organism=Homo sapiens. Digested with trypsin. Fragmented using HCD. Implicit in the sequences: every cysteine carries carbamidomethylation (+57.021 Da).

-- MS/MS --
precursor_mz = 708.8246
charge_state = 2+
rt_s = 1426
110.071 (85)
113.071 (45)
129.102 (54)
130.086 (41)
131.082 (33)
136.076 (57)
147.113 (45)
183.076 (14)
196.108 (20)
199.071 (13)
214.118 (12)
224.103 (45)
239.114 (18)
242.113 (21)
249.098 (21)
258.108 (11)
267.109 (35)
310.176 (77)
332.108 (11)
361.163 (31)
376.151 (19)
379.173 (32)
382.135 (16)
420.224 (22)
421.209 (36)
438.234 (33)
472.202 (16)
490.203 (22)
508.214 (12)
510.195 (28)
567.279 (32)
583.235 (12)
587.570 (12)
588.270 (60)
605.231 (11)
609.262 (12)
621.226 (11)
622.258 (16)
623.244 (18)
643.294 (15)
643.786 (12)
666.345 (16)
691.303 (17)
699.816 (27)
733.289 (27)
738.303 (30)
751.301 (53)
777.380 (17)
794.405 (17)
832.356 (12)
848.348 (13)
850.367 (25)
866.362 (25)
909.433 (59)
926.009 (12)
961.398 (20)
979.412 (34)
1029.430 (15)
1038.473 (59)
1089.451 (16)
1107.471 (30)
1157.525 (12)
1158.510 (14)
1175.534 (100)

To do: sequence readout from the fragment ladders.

Neutral precursor mass: 1415.635 Da, from m/z 708.8246 at charge 2+.

y ladder from the C-terminus, baseline water + proton = 19.018:
y1 147.113: +128.095 = K
y2 310.176: +163.063 = Y
y3 438.234: +128.058 = Q
y4 567.279: +129.045 = E
y5 666.345: +99.066 = V
y6 794.405: +128.060 = Q
y7 909.433: +115.028 = D
y8 1038.473: +129.040 = E
y9 1175.534: +137.061 = H
Subtracting the last y ion from MH+: 241.11 = an unread stretch

b series, read from the N-terminus, beginning at a proton (1.007):
b? 242.113: +241.106 = an unread stretch
b? 379.173: +137.060 = H
b? 508.214: +129.041 = E
b? 623.244: +115.030 = D
b? 751.301: +128.057 = Q
b? 850.367: +99.066 = V
b? 979.412: +129.045 = E
b? 1107.471: +128.059 = Q
Interval from the last b ion to the full peptide (MH+ less H2O): 291.16 = a gap that could be K + Y

These steps get as far as <gap 241.106>HEDQVEQYK, leaving the gaps open.

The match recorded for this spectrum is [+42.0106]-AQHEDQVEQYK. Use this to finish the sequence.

- [+42.0106]-AQ: calculated 241.106, observed 241.106
Whole peptide: calculated 1415.632 Da, measured 1415.635.

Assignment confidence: 0.99
Explained peaks: 110.071 -> imm(H) | 129.102 -> y1-H2O | 130.086 -> y1-NH3 | 136.076 -> imm(Y) | 147.113 -> y1 | 214.118 -> a2 | 224.103 -> b2-H2O | 239.114 -> internal HE-CO | 242.113 -> b2 | 249.098 -> internal HE-H2O | 258.108 -> internal EQ | 267.109 -> internal HE | 310.176 -> y2 | 361.163 -> b3-H2O | 376.151 -> b6 2+ | 379.173 -> b3 | 382.135 -> internal HED | 420.224 -> y3-H2O | 421.209 -> y3-NH3 | 438.234 -> y3 | 472.202 -> internal EDQV | 508.214 -> b4 | 510.195 -> internal QHED | 567.279 -> y4 | 588.270 -> y9 2+ | 605.231 -> b5-H2O | 623.244 -> b5 | 643.294 -> y10-H2O 2+ | 643.786 -> y10-NH3 2+ | 666.345 -> y5 | 699.816 -> p-H2O 2+ | 733.289 -> b6-H2O | 751.301 -> b6 | 777.380 -> y6-NH3 | 794.405 -> y6 | 832.356 -> b7-H2O | 850.367 -> b7 | 909.433 -> y7 | 961.398 -> b8-H2O | 979.412 -> b8 | 1038.473 -> y8 | 1089.451 -> b9-H2O | 1107.471 -> b9 | 1157.525 -> y9-H2O | 1158.510 -> y9-NH3 | 1175.534 -> y9